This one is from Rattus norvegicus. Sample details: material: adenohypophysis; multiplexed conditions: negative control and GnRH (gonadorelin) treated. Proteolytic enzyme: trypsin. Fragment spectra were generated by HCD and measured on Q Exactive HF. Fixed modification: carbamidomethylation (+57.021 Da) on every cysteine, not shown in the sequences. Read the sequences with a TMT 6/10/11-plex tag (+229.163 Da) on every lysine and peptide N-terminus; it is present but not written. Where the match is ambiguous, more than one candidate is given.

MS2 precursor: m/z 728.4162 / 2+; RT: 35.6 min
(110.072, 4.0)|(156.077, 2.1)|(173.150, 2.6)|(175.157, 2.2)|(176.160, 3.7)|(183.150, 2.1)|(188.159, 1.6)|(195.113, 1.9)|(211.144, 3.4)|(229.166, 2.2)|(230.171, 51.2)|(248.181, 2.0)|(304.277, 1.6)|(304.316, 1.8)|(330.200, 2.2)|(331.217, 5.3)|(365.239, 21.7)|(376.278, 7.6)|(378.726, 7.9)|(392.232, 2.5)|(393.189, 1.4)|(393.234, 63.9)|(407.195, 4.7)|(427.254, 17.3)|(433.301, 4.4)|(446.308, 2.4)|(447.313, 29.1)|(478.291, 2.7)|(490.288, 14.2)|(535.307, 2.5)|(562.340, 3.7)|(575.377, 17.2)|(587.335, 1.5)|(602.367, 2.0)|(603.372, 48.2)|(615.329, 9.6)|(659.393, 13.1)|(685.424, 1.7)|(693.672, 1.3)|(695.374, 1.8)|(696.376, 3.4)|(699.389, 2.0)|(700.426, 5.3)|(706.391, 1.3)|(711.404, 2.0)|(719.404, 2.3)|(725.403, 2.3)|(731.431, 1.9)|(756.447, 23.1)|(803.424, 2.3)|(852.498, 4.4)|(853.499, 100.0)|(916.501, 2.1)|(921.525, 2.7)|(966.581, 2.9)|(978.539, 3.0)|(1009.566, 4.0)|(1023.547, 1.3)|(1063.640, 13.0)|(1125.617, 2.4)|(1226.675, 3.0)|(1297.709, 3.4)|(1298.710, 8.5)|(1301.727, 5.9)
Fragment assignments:
376.28	y1
433.30	y2
562.34	y3
725.40	y4
921.53	y6
978.54	y7
1125.62	y8
331.22	b1
478.29	b2
535.31	b3
731.43	b5
1023.55	b7
719.40	precursor-H2O^2
230.17	tag ion
Hits: {"TFGPVYEGK": "90%"}
Modifications: only the fixed ones; Chemical formula: C63[13C]8H108N12[15N]2O18; Monoisotopic mass: 1454.8175 Da; Precursor mass error: +0.2 ppm; Matched intensity: 16%; Observed mass: 1454.818 Da
Probable co-eluting peptide: YPIPPPDAK (2+), giving y2 447.31, b2 490.29, b3 603.37, y4 659.39, b4 700.43, y5 756.45, y6 853.50, y7 966.58, y8 1063.64